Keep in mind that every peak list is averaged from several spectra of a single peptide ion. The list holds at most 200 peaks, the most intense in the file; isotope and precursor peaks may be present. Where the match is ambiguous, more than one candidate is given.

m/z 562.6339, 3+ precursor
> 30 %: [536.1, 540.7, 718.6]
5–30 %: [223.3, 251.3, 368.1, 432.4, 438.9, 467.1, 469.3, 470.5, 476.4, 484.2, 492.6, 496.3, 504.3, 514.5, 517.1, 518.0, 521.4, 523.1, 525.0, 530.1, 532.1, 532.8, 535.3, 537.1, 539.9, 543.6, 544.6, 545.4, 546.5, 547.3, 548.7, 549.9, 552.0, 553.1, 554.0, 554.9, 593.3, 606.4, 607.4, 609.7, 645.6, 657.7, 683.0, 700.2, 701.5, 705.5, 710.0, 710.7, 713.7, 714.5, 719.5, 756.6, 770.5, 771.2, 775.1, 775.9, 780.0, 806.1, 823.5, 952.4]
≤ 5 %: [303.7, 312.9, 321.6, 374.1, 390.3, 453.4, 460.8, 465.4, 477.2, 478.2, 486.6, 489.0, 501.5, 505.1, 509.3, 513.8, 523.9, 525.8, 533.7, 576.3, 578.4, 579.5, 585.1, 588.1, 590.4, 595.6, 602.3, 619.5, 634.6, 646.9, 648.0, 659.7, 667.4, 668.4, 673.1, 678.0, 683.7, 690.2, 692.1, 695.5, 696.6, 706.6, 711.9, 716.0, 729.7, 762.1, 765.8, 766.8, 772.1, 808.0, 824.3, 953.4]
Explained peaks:
| m/z | ion |
|---|---|
| 695.5 | y6+ |
| 823.5 | y7+ |
| 540.7 | y9++ |
| 609.7 | y10++ |
| 718.6 | y12++ |
| 775.1 | y13++ |
| 469.3 | b4+ |
| 606.4 | b5+ |
| 432.4 | b7++ |
| 496.3 | b8++ |
| 657.7 | b11++ |
| 770.5 | b13++ |
| 223.3 | a2+ |
| 251.3 | b2+ or y4++ |
Best candidate: HIAFHQEQGHQLLK, 99%
Elemental formula: C76H116N24O20; Calculated mass: 1684.8798 Da; Share of listed intensity explained: 27%; Protein match: Thiopurine S-methyltransferase (Tpmt, Q9Z0T0); Location: 32-45; Protein's organism: Rattus norvegicus

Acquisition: Organism of origin: Rattus norvegicus. The technique used to fragment the peptides was CID. Fragments were measured at unit resolution, so match them within 0.5 m/z.